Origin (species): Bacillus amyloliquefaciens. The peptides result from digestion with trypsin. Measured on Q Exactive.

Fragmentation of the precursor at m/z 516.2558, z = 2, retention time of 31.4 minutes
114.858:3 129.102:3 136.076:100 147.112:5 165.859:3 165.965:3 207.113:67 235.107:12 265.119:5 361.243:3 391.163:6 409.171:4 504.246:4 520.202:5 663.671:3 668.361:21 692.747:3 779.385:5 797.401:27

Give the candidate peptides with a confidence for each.
- AYEGSYTIK, probability 0.99

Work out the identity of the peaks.
* 129.102 = y1-H2O
* 136.076 = Y immonium
* 147.112 = y1
* 207.113 = a2
* 235.107 = b2
* 265.119 = int. YT
* 361.243 = y3
* 409.171 = int. GSYT
* 668.361 = y6
* 779.385 = y7-H2O
* 797.401 = y7